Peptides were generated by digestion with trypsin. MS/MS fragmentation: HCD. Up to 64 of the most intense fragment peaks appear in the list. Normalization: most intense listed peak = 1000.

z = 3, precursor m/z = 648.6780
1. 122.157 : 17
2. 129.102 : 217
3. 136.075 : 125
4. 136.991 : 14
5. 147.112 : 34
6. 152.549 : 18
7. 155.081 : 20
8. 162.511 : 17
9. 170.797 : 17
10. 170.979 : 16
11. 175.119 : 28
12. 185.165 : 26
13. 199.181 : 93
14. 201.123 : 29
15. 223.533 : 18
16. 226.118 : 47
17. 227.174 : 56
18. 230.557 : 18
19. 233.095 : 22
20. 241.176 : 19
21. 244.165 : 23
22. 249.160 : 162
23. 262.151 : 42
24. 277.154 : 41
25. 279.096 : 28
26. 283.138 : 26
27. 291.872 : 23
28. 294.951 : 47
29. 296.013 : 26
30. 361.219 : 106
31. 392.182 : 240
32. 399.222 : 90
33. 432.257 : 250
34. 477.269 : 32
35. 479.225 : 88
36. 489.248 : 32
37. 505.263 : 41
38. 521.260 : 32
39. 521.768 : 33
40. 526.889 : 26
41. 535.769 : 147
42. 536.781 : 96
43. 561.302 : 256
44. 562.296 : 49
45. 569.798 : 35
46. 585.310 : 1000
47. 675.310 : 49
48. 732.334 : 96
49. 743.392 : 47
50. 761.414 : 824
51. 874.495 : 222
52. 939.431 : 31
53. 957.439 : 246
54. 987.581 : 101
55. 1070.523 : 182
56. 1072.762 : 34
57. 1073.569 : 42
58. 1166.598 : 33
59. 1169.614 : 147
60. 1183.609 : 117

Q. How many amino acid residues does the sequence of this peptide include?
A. 18 amino acid residues.

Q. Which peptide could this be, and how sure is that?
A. KTMQGEGPQLLLSEAVSR (confidence 0.99)

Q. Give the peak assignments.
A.
155.08 int(GP)
175.12 y1
199.18 int(LL-CO)
201.12 int(LS)
226.12 int(PQ)
227.17 int(LL)
233.10 int(TM)
262.15 y2
283.14 int(GPQ)
361.22 y3
432.26 y4
479.23 b9^2
489.25 b4
535.77 b10^2
561.30 y5
675.31 b6
732.33 b7
743.39 y7-H2O
761.41 y7
874.50 y8
939.43 b9-H2O
957.44 b9
987.58 y9
1070.52 b10
1166.60 b11-NH3
1183.61 b11

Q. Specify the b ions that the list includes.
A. b4, b6, b7, b9, b10 and b11.

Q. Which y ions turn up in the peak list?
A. y1, y2, y3, y4, y5, y7, y8 and y9.

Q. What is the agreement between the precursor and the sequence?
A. Calculated m/z 648.6788 implies an error of -1.3 ppm.